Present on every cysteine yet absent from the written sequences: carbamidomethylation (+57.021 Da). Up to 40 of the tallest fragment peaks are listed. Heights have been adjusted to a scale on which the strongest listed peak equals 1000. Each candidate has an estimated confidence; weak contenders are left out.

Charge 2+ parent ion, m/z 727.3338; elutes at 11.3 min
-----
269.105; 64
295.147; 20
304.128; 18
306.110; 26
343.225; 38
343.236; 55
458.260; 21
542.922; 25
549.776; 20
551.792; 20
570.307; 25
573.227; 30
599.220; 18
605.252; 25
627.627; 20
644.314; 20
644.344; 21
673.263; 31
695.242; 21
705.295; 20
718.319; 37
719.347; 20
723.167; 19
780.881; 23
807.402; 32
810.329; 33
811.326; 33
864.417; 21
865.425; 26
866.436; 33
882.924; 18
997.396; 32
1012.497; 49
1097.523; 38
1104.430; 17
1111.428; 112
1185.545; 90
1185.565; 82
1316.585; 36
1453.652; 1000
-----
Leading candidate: HMSSFGYWDPVK, high
Mods: none | Monoisotopic mass: 1452.6496 Da | Precursor error: +2.4 ppm | Share of listed intensity explained: 70% | Bonds covered: 8 of 11 | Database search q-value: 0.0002 | Observed mass: 1452.653 Da | Order not fixed by the main ion series: S4-F5, P10-K12
Peak annotations: 1453.652 is p, 1111.428 is b9, 1185.565 is y10, 269.105 is b2, 343.236 is y3, 718.319 is p-H2O^2+, 1316.585 is y11, 811.326 is b7 iso1, 810.329 is b7, 807.402 is y6, 306.110 is internal MSS, 644.344 is y5, 458.260 is y4, 864.417 is y7, 549.776 is y9^2+

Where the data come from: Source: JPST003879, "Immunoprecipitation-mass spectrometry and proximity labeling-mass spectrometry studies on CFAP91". The sample was sourced from Mus musculus. The study asks which proteins interact with or lie close to the radial spoke 3 protein CFAP91 in mouse testis and sperm. Testis lysates from wild-type mice and from Cfap91 knockout mice rescued with a CFAP91-BioID2-3xFLAG transgene were immunoprecipitated with anti-FLAG. Sperm from the same genotypes were biotin-labelled and streptavidin pull-downs were analysed by LC-MS/MS. Proteins were proteolysed with trypsin.